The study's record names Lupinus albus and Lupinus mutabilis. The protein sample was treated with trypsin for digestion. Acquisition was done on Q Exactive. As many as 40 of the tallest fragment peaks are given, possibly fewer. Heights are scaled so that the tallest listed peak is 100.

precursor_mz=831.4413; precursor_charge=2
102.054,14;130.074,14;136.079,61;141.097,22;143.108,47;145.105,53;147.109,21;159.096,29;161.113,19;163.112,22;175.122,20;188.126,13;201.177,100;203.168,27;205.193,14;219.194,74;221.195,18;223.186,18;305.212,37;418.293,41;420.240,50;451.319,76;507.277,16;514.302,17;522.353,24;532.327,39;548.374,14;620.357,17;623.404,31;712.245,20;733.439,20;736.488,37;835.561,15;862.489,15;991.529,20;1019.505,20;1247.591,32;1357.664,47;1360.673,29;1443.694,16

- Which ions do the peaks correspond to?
  451.319 [y1], 420.240 [b1], 507.277 [b2], 620.357 [b3], 733.439 [b4], 862.489 [b5], 991.529 [b6], 305.212 [whole tag]

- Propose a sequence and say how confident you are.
  [iTRAQ8plex]-DSLLEEAC[Methylthio]K[iTRAQ8plex] (0.98)

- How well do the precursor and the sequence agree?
  Using the theoretical m/z of 831.4386, one obtains an error of +3.3 ppm.

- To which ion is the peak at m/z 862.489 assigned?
  That peak, m/z 862.489, is b5: the first 5 residues (DSLLE), charge 1+.